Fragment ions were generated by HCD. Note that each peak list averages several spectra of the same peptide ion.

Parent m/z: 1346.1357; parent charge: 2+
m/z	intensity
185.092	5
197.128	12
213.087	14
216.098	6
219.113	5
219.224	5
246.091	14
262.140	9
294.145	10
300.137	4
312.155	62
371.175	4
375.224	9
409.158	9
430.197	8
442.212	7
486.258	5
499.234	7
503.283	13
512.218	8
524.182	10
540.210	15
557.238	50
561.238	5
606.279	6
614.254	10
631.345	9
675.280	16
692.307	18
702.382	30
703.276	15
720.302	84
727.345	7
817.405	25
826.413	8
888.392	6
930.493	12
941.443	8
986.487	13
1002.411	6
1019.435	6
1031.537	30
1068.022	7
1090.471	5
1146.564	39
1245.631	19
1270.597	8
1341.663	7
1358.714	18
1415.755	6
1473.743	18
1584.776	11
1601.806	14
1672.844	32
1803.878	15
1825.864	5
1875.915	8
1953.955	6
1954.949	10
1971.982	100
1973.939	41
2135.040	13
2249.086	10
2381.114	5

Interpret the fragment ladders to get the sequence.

The precursor is at m/z 1346.1357, its charge is 2+, and its neutral mass is 2690.257 Da.

y ladder (C-terminus first), start = water + proton (19.018):
y2 262.140: +243.122 = a mass that would fit D + K, or R + S
y3 375.224: +113.084 = L/I
y4 503.283: +128.059 = Q
y5 631.345: +128.062 = Q
y6 702.382: +71.037 = A
y7 817.405: +115.023 = D
y8 930.493: +113.088 = L/I
y9 1031.537: +101.044 = T
y10 1146.564: +115.027 = D
y11 1245.631: +99.067 = V
y12 1358.714: +113.083 = L/I
y13 1473.743: +115.029 = D
y14 1601.806: +128.063 = Q
y15 1672.844: +71.038 = A
y16 1803.878: +131.034 = M
y18 1971.982: +168.104 = a mass that would fit A + P
y19 2135.040: +163.058 = Y
y20 2249.086: +114.046 = N
From: last y ion; to: whole peptide (MH+); difference: 442.18 = a gap, not read here

b series (read from the N-terminus; start 1.007, a proton):
b2 213.087: +212.080 = a mass that would fit D + P
b3 312.155: +99.068 = V
b5 557.238: +245.083 = a mass that would fit M + N
b6 720.302: +163.064 = Y
b8 888.392: +168.090 = a mass that would fit A + P
b9 1019.435: +131.043 = M
b10 1090.471: +71.036 = A

The complement of y 2249.086 lies 131.03 from b 312.155: M

Partial sequence: <gap 212.080>VMNY<gap 168.090>MAQDLVDTLDAQQL<gap 243.122>. L is written for L/I.

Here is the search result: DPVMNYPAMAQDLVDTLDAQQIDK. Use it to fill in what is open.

DP accounts for the 212.080 gap (calc. 212.080).
PA accounts for the 168.090 gap (calc. 168.090).
DK accounts for the 243.122 gap (calc. 243.122).
Total: 2690.257 Da calculated, 2690.257 Da from the precursor.

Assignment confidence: 99%
Fragment assignments: y18 at 1971.982; b6 at 720.302; b3 at 312.155; b5 at 557.238; y10 at 1146.564; y15 at 1672.844; y9 at 1031.537; y6 at 702.382; y7 at 817.405; y11 at 1245.631; a6 at 692.307; y12 at 1358.714; y13 at 1473.743; b6-17 at 703.276; b5-17 at 540.210; y16 at 1803.878; int. MN at 246.091; b2 at 213.087; y14 at 1601.806; y18(2+) at 986.487; y19 at 2135.040; y4 at 503.283; int. PV at 197.128; y8 at 930.493; y14-17 at 1584.776; y20 at 2249.086; int. PAMAQD at 614.254; b3-18 at 294.145; y18-17 at 1954.949; int. MNY at 409.158; y5 at 631.345; y2 at 262.140; y3 at 375.224; int. PVMN at 442.212; y19(2+) at 1068.022; int. PAMAQ at 499.234; b8 at 888.392; b9 at 1019.435; y18-18 at 1953.955; b9-17 at 1002.411; a2 at 185.092; y4-17 at 486.258; b10 at 1090.471; int. PAMA at 371.175; int. PAM at 300.137